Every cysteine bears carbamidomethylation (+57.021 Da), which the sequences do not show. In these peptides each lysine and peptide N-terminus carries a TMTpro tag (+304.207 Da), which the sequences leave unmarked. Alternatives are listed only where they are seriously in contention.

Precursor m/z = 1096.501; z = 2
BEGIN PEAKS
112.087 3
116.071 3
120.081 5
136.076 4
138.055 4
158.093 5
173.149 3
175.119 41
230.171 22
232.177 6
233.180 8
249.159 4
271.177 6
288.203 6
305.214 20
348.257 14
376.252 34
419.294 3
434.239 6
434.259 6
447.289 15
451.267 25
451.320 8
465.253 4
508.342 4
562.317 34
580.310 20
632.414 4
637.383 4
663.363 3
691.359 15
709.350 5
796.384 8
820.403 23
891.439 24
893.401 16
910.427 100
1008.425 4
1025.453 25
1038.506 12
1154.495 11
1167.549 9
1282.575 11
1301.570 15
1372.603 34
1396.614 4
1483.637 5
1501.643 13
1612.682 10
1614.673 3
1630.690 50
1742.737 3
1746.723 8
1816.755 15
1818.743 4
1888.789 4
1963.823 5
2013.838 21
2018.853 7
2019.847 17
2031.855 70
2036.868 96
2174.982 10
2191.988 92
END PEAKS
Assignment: AADEEAFEDNSEEYIR (99%)
Monoisotopic mass: 2190.9878 Da
Explained intensity: 69%
Bond coverage: 15 of 15
Protein match: Exportin-2 (CSE1L, P55060)
Protein positions: 356-371
Measured neutral mass: 2190.987 Da
Stretches of unproven order: none
Labelled peaks:
y7 910.427
parent 2191.988
y13 1630.690
y1 175.119
b3 562.317
b1 376.252
y11 1372.603
y3 451.267
y8 1025.453
b6 891.439
b5 820.403
y4 580.310
cleaved tag 305.214
y7-NH3 893.401
b2 447.289
b4 691.359
y10 1301.570
y15 1816.755
a1 348.257
y12 1501.643
b7 1038.506
b9 1282.575
y9 1154.495
b12 1612.682
b8 1167.549
y6 796.384
y3-NH3 434.239
y2-NH3 271.177
y2 288.203
imm F 120.081
y1-NH3 158.093
y5 709.350
b10 1396.614
imm Y 136.076
y8-NH3 1008.425
imm R-NH3 112.087
a4 663.363
a2 419.294

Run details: Species: Homo sapiens. Enzyme used for proteolysis: trypsin. MS/MS acquired on Q Exactive HF-X. The peak lists were processed by MaxQuant, which moves fragments of known charge to their 1+ m/z.